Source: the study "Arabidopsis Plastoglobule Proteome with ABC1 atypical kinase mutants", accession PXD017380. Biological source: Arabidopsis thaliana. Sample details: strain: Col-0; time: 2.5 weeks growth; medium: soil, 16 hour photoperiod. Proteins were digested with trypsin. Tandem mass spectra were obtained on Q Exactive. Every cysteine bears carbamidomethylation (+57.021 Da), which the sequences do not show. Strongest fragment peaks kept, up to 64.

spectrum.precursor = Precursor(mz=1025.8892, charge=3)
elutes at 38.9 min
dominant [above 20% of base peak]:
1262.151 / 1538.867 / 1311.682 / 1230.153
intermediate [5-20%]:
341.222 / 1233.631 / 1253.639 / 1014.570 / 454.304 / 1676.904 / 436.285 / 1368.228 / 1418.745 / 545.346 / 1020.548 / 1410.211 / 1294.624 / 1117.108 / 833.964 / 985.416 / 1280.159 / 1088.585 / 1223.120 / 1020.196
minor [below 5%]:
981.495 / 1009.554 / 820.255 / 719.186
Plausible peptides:
- QIVLVGSM[Oxidation]GGTNINHPLNSIGNANILVWK: 0.90
Modifications: oxidation on M8 | Molecular formula: C136H223N39O40S | Precursor error: +4.0 ppm | Matched intensity: 79% | Bond coverage: 7 of 28 | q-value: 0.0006 | Measured neutral mass: 3074.646 Da
Assignments:
m/z 1262.151: y24++
m/z 1538.867: y14
m/z 1311.682: y25++
m/z 1230.153: y24-CH4SO++
m/z 341.222: b3
m/z 1233.631: y23++
m/z 1253.639: y24-NH3++
m/z 1014.570: y9
m/z 454.304: b4
m/z 436.285: b4-H2O
m/z 1368.228: y26++
m/z 545.346: y4
m/z 1020.196: precursor-NH3+++